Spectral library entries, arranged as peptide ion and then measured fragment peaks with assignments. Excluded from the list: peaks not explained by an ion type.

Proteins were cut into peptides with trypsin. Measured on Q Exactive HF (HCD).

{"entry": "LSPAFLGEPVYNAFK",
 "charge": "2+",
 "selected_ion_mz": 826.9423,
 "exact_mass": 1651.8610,
 "mz": [1024.513, 838.448, 169.098, 316.167, 120.081, 1137.598, 136.076, 141.103, 129.103, 1284.666, 642.326, 147.113, 201.124, 479.263, 256.130, 429.251, 173.129, 516.284, 233.166, 294.182, 130.087, 197.129, 545.273, 615.316, 967.492, 403.199, 726.882, 261.160, 1355.705, 169.134, 365.220, 280.167, 369.215, 143.118, 185.093, 474.237, 488.289, 186.088, 821.426, 171.113, 498.272, 949.480, 219.114, 349.152],
 "int": [999, 978, 883, 819, 627, 482, 430, 340, 329, 299, 270, 231, 221, 215, 189, 177, 160, 156, 153, 147, 143, 138, 135, 132, 132, 131, 128, 126, 124, 113, 102, 96, 95, 92, 88, 85, 85, 80, 79, 76, 70, 68, 68, 67],
 "annotation": ["y9", "y7", "internal PA", "internal PAF", "immonium F", "y10", "immonium Y", "internal PA-28", "y1-18", "y11", "y5", "y1", "b2", "y4", "internal SPA", "internal PAFL", "a2", "b5", "internal FL-28", "y2", "y1-17", "internal PV", "internal PVYNA", "internal PAFLGE", "y8", "internal SPAF", "y13^2", "internal FL", "y12", "internal PV-28", "y3", "b3-18", "b4", "internal LG-28", "internal SP", "internal PVYN", "a5", "internal NA", "y7-17", "internal LG", "b5-18", "y8-18", "internal AF", "internal YNA"]}
Certainty: almost certain